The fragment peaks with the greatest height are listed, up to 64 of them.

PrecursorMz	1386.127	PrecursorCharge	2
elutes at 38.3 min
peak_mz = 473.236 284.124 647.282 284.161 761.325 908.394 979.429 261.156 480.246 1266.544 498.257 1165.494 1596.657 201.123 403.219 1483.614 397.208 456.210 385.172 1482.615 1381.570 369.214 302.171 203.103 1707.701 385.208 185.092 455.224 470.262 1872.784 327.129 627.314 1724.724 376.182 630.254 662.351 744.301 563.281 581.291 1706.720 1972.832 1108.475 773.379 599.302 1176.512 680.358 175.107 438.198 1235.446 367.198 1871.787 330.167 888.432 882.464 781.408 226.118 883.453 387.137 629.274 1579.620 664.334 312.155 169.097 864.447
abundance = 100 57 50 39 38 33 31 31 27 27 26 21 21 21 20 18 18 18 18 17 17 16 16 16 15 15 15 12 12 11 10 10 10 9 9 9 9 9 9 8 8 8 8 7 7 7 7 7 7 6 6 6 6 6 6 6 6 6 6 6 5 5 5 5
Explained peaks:
169.097 PA internal
175.107 a2+
185.092 b2-H2O+
201.123 TV internal
203.103 b2+
261.156 y2+
284.124 PAD internal
284.161 b3-H2O+
302.171 b3+
312.155 DLT-H2O internal
327.129 PDN internal
330.167 DLT internal
369.214 VTPA internal
376.182 y3+
385.172 TPAD internal
385.208 b4-H2O+
397.208 PADL internal
403.219 b4+
455.224 y4-H2O+
456.210 y4-NH3+
473.236 y4+
498.257 PADLT internal
629.274 y5-H2O+
630.254 y5-NH3+
647.282 y5+
744.301 y6-NH3+
761.325 y6+
781.408 b8-H2O+
882.464 b9-H2O+
908.394 y7+
979.429 y8+
1108.475 y9+
1165.494 y10+
1176.512 y21-NH3++
1266.544 y11+
1381.570 y12+
1482.615 y13+
1483.614 y13+ M+1
1579.620 y14-NH3+
1596.657 y14+
1706.720 y15-H2O+
1707.701 y15-NH3+
1724.724 y15+
1871.787 y16+
1872.784 y16+ M+1
1972.832 y17+
Peptide call: TTVTPADLTFQNTDTGEAFNC[Propionamide]PDNK (confidence 90%)
Elemental formula: C117H179N31O45S; Calculated mass: 2770.2392 Da; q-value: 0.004; Taxon: Flavobacterium johnsoniae; Neutral mass: 2770.239 Da

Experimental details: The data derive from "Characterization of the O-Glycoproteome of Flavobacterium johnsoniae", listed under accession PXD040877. Sample species: Flavobacterium johnsoniae UW101. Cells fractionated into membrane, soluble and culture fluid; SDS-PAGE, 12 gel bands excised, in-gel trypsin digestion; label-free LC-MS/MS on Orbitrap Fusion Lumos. The sample: strain: UW101; extract: SDS-PAGE gel bands, trypsin digest. Protease for the digest: trypsin. The peptides were measured on Orbitrap Fusion Lumos.